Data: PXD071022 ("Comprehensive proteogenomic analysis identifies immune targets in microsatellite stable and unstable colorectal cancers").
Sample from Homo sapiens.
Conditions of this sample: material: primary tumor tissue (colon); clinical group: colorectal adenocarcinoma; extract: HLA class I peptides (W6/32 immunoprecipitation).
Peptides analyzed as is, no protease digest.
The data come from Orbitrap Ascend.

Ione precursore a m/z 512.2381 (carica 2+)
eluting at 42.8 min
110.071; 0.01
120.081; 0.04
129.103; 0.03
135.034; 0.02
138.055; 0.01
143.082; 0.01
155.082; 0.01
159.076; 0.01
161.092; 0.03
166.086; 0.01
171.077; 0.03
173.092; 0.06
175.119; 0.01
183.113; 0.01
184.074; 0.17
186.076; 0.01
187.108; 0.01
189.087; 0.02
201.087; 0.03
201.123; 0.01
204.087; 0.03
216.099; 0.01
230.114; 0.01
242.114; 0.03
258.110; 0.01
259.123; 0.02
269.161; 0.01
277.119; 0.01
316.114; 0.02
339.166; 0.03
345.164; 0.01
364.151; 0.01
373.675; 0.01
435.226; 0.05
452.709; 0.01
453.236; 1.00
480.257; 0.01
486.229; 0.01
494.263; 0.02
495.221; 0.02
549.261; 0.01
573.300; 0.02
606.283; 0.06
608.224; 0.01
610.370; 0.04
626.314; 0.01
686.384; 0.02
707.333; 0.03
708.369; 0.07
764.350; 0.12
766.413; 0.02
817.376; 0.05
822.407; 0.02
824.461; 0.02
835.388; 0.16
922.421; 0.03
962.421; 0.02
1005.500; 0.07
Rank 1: TSAGTGGMWR - 0.99
PTMs: none
Chemical formula: C42H66N14O14S
Theoretical neutral mass: 1022.4604 Da
Matched intensity: 24%
From protein: Protein transport protein Sec61 subunit beta (SEC61B, P60468)
Protein positions: 48-57
Measured neutral mass: 1022.462 Da
What each peak is: 161.092 a2, 171.077 b2-H2O, 175.119 y1, 189.087 b2, 216.099 int. SAG, 230.114 int. AGT, 242.114 b3-H2O, 345.164 y6-H2O++, 373.675 y7-H2O++, 452.709 y9-H2O++, 549.261 y4, 606.283 y5, 707.333 y6, 764.350 y7, 817.376 y8-H2O, 835.388 y8, 922.421 y9